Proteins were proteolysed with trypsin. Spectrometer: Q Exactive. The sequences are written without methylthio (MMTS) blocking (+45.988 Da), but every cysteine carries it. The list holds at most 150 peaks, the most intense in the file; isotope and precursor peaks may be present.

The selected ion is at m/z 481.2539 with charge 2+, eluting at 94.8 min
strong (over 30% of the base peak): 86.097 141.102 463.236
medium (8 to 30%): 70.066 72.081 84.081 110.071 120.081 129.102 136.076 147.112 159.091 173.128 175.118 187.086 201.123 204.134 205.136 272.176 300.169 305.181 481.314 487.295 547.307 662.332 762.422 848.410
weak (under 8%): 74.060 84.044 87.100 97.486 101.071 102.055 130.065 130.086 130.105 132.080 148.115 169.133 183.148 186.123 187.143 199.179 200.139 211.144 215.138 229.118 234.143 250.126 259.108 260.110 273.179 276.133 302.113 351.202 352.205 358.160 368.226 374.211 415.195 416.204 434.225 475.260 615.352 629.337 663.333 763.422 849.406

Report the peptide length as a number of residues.
The peptide has 8 residues.

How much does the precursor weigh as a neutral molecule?
It is 960.493 Da, since (m/z − 1.00728) × 2 gives that value.

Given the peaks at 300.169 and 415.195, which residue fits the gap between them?
Spacing 115.026 -> aspartate (D), residue mass 115.027.

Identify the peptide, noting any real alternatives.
{"LWDLETGK": "very strong, 99%"}

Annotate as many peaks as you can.
74.060 → immonium T
84.044 → immonium E-H2O
84.081 → immonium K-NH3
86.097 → immonium L/I
87.100 → immonium L/I iso1
102.055 → immonium E
129.102 → y1-H2O
130.086 → y1-NH3
130.105 → y1-H2O iso1
147.112 → y1
148.115 → y1 iso1
159.091 → immonium W
186.123 → y2-H2O
201.123 → int DL-CO
204.134 → y2
229.118 → int DL
272.176 → a2
273.179 → a2 iso1
300.169 → b2
302.113 → int WD
305.181 → y3
358.160 → int DLE
415.195 → b3
434.225 → y4
547.307 → y5
662.332 → y6
663.333 → y6 iso1
848.410 → y7
849.406 → y7 iso1

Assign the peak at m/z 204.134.
m/z 204.134 corresponds to y2, i.e. the last 2 residues (GK), charge 1+.